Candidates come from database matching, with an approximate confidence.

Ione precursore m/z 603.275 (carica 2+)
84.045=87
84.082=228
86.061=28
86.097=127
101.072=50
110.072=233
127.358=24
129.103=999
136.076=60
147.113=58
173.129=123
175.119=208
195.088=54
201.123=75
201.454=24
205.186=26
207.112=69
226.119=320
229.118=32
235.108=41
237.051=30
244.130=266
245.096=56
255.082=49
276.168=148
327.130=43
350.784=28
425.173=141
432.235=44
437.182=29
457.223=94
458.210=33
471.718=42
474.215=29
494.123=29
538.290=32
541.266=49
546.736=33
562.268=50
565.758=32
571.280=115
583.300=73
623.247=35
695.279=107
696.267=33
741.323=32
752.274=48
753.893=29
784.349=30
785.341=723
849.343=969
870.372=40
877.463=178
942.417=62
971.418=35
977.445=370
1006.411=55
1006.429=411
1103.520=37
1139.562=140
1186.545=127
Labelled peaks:
y1 +R 175.119
y3 +M[Oxidation]D 437.182
y5 +AD 623.247
y7 +PE 849.343
y7(2+) 425.173
y8 +K 977.445
y9(2+) +D 546.736
b2 +ID 229.118
y7-64 785.341
a2 201.123
precursor-64(2+) 571.280
imm E-18 84.045
imm K-17 84.082
imm L/I 86.097
Top hit: IDKPEADM[Oxidation]DR 0.99
PTMs: oxidation on M8 | Formula: C48H80N14O20S | Calculated monoisotopic mass: 1204.5394 Da | Matched intensity: 41% | Backbone bonds with an ion: 6 of 9 | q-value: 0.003 | Source protein: Translation initiation factor IF-2 (infB, Q9ZF25) | Order taken from the database: P4-E5, A6-D7, M8-D9

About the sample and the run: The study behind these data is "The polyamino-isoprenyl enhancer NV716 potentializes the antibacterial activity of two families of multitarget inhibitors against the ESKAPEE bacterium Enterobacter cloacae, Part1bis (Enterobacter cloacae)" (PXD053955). The analysed material came from Enterobacter cloacae. Conditions of this sample: strain: ATCC 23355; material: cell lysate; extract: streptavidin enrichment of click-labelled proteins. Peptides were generated by digestion with trypsin. For these measurements the instrument was Q Exactive Plus. Charge deconvolution was applied to those fragments whose charge was readable.